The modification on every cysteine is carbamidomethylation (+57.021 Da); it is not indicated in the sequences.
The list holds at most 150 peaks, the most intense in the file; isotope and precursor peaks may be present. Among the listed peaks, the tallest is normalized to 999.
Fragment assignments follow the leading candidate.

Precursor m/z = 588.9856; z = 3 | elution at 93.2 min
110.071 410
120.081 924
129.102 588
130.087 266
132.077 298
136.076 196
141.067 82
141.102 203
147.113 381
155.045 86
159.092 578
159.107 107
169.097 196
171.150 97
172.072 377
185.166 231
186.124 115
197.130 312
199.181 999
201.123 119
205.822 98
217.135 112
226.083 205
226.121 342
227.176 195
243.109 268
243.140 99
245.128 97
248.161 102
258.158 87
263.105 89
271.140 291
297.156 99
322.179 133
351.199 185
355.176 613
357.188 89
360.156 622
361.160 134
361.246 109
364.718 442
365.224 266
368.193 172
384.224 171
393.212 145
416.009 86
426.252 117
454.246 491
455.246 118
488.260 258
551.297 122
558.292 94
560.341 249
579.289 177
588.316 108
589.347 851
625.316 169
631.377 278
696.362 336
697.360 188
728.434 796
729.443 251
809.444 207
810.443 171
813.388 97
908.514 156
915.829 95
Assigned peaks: y1 = 147.113; y2 = 248.161; y3 = 361.246; y5 = 560.341; y6 = 631.377; y7 = 728.434; y7++ = 364.718; b3 = 322.179; b4 = 393.212; b5 = 579.289; y1-H2O = 129.102; y1-NH3 = 130.087; a2 = 197.130; a5 = 551.297; internal AAQ = 271.140; internal PAW = 355.176; internal PFD = 360.156; internal PAAQ = 368.193; internal AAQI = 384.224; internal PAWV = 454.246; immonium F = 120.081; immonium W = 159.092; internal PFD iso1 = 361.160; internal PAWV iso1 = 455.246; y7 iso1 = 729.443
Putative peptide: (pyro)-EIPAWVPFDPAAQITK, about even

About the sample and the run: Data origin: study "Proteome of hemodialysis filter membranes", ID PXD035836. Source species: Homo sapiens. Proteins adsorbed to used hemodialysis filter membranes from end-stage renal disease patients were eluted with a chaotropic buffer and characterised by shotgun proteomics to define a core membrane-bound proteome. The design covers inter-patient variability (one dialyzer per patient, helixone versus standard polysulfone membranes) and intra-patient stability (four dialyzers of one patient over 10 days). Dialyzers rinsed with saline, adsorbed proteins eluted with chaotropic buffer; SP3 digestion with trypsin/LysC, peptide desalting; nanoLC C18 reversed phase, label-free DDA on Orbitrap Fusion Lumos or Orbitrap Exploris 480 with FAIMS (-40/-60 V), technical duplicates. Recorded for this sample: material: hemodialysis membrane eluate; clinical group: end stage renal disease; treatment: hemodialysis; extract: chaotropic buffer elution; time: day 5; method: Orbitrap Exploris 480 with FAIMS. Digested with trypsin. The peptide ions were fragmented by HCD.